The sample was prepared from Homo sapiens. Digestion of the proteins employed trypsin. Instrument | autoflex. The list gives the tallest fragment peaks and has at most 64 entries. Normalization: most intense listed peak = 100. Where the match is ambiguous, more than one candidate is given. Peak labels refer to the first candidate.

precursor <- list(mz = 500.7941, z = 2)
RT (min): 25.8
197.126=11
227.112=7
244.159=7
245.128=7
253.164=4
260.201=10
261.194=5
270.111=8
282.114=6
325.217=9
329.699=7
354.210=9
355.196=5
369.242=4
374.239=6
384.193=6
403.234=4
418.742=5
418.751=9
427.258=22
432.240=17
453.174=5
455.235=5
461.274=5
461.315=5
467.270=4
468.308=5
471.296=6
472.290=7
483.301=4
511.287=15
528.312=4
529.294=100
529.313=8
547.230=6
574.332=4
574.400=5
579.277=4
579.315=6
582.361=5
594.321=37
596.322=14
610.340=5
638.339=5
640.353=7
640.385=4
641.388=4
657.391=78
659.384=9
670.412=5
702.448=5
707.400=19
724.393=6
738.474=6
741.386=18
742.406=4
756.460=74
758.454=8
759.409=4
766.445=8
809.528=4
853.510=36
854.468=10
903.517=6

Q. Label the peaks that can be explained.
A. [(197.126, "internal-PV"), (245.128, "b(2)"), (260.201, "y(2)"), (418.742, "b(8)-18(2+)"), (418.751, "y(8)-17(2+)"), (427.258, "y(8)(2+)"), (432.240, "y(4)"), (472.290, "b(4)"), (511.287, "y(5)-18"), (529.294, "y(5)"), (594.321, "internal-PVKPGD"), (657.391, "y(6)"), (741.386, "b(7)"), (756.460, "y(7)"), (853.510, "y(8)"), (854.468, "b(8)")]

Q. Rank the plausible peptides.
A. FPVKPGDLK (0.99)

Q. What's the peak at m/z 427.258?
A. The m/z 427.258 peak is y(8)(2+), meaning the last 8 residues (PVKPGDLK), charge 2+.

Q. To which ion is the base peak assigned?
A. That's y(5) at m/z 529.294, in other words the last 5 residues (PGDLK), charge 1+.

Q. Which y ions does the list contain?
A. y2, y4, y5, y6, y7 and y8.

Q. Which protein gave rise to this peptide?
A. Cullin-4A (CUL4A, Q13619), residues 725 to 733.